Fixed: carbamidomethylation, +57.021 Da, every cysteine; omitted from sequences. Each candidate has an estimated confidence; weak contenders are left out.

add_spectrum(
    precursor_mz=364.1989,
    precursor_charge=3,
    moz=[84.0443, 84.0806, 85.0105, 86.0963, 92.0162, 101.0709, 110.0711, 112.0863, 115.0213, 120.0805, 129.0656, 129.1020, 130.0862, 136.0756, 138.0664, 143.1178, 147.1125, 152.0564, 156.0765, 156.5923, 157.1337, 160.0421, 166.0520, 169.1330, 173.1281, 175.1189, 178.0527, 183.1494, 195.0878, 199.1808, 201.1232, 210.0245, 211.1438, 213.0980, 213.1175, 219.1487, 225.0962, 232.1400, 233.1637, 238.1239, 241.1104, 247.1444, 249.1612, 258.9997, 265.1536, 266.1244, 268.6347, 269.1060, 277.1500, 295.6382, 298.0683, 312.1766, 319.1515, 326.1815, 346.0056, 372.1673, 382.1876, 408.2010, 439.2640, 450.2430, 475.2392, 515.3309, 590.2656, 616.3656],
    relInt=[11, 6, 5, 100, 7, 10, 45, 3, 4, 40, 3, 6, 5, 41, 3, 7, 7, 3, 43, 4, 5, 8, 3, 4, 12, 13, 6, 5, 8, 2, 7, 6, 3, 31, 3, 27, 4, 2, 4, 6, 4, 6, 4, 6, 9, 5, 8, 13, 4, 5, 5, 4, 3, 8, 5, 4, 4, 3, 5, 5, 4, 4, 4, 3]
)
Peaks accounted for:
84.0443: immonium Q-NH3
86.0963: immonium L/I
101.0709: immonium Q
110.0711: immonium H
138.0664: y1-H2O
156.0765: y1
195.0878: y2-H2O
213.0980: y2
326.1815: y3
382.1876: b3
408.2010: int HQAA
439.2640: y4
Likeliest peptide: LMHQAALLGH (0.98)
Molecular formula: C48H79N15O12S
Error: -0.4 ppm
Cleavages seen: 5 of 9
Organism: Mus musculus
Peptide ends: one end was not made by the enzyme
Residues whose order the peaks leave open: L1-H3, Q4-A6

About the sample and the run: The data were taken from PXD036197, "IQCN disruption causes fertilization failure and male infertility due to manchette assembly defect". The sample material stems from Mus musculus. The study examines how loss of the IQ-motif protein IQCN causes sperm head defects and fertilization failure. Calmodulin was immunoprecipitated from testes of wild-type and Iqcn knockout mice (two per group) and co-precipitated proteins were quantified label-free by LC-MS to find calmodulin-binding proteins altered by IQCN loss. Recorded for this sample: strain: C57BL/6J; material: testis; time: 8 weeks of age; extract: calmodulin immunoprecipitation eluate. For digestion, trypsin was used. The instrument used was Q Exactive HF. These are deconvoluted peaks, so an ion of higher charge, the precursor included, can appear at its 1+ m/z.